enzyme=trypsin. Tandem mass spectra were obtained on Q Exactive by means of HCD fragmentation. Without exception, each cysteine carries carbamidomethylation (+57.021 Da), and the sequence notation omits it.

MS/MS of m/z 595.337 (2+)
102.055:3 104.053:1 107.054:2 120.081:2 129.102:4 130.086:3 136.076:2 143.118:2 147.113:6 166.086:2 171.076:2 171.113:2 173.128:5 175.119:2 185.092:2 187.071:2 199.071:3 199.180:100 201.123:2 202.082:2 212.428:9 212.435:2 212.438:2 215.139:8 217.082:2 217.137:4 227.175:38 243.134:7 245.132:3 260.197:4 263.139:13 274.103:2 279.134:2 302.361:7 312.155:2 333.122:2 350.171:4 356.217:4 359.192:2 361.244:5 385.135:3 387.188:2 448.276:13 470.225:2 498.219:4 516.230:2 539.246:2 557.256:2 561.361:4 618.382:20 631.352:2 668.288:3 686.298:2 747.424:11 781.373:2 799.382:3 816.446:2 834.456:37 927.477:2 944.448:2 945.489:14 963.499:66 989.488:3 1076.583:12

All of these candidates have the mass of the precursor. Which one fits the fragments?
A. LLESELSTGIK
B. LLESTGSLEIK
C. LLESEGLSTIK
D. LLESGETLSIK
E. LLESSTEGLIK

Option C. b and y ion matches: 9 for A, 8 for B, 12 for C, 9 for D and 8 for E.

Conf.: 0.99
Fragment ions: imm E (102.06), y1-H2O (129.10), y1-NH3 (130.09), internal GL-CO (143.12), y1 (147.11), internal GL (171.11), internal LS-CO (173.13), internal EG (187.07), internal ES-H2O (199.07), a2 (199.18), internal LS (201.12), internal TI (215.14), internal ES (217.08), b2 (227.18), internal LE (243.13), y2 (260.20), internal SEG (274.10), b3 (356.22), internal GLST (359.19), y3 (361.24), internal SEGL (387.19), y4 (448.28), y5 (561.36), y6 (618.38), y7 (747.42), y8-H2O (816.45), y8 (834.46), y9-H2O (945.49), y9 (963.50), y10 (1076.58)